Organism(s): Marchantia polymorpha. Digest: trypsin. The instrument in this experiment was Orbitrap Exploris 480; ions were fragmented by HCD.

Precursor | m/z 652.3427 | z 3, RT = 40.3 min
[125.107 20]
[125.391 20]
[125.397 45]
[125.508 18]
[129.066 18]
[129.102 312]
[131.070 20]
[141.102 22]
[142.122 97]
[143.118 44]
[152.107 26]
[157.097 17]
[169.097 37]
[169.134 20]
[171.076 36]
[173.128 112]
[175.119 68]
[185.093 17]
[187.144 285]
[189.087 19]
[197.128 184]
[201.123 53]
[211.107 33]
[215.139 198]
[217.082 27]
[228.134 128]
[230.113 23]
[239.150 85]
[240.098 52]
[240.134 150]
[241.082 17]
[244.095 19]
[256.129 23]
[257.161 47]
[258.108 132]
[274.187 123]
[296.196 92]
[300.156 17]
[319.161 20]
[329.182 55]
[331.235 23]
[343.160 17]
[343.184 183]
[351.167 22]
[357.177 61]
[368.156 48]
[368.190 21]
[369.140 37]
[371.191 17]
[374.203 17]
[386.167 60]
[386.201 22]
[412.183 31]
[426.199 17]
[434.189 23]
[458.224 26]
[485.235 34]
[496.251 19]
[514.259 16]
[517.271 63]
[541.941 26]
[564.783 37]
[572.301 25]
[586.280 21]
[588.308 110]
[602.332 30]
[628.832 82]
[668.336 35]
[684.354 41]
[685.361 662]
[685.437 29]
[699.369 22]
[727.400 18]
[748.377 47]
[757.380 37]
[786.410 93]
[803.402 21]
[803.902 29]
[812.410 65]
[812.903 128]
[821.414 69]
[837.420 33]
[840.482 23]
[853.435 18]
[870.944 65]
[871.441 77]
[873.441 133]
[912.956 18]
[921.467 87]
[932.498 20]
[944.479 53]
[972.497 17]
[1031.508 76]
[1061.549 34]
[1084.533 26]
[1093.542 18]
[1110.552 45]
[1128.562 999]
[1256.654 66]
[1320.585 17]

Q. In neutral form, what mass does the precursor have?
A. (m/z − 1.00728) × 3 = 1954.006 Da.

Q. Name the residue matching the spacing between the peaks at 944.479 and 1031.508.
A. Subtraction gives 87.029, which matches the residue mass of serine (S) (87.032).

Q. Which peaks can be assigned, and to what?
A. y1 +R at 175.119, y2 +V at 274.187, y4 +NE at 517.271, y5 +A at 588.308, y6 +P at 685.361, y6^2 at 343.184, y7 +T at 786.410, y8 +S at 873.441, y9 +A at 944.479, y10 +S at 1031.508, y11 +P at 1128.562, y11^2 at 564.783, y12 +K at 1256.654, y12^2 at 628.832, y14^2 +EQ at 757.380, y15^2 +Q at 821.414, y16^2 +V at 870.944, y17^2 +T at 921.467, b2 +IT at 215.139, b6 at 699.369, b13^2 at 684.354, y2-17 at 257.161, y3-17 at 386.201, y6-17 at 668.336, y11-18 at 1110.552, y14-18^2 at 748.377, y15-18^2 at 812.410, y15-17^2 at 812.903, y17-17^2 at 912.956, b2-18 at 197.128, b3-18 at 296.196, a2 at 187.144, internal PA-28 at 141.102, internal PS-28 at 157.097, internal PA at 169.097, internal ST-18 at 171.076, internal TV-28 at 173.128, internal PS at 185.093, internal ST at 189.087, internal TV at 201.123, internal VQ at 228.134, internal QE-28 at 230.113, internal QE-18 at 240.098, internal NE at 244.095, internal PSA at 256.129, internal QE at 258.108, internal TVQ at 329.182, internal NEV at 343.160, internal VQE at 357.177, internal QEQ-18 at 368.156, internal QEQ at 386.167, internal PANE at 412.183, internal TVQE at 458.224, internal VQEQ at 485.235, internal QEQK at 514.259, y16^2 M+1 at 871.441

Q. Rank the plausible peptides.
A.
1. ITVQEQKPSASTPANEVR: confident, 99%

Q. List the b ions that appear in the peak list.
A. b2, b6 and b13.

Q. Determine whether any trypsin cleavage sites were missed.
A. None present.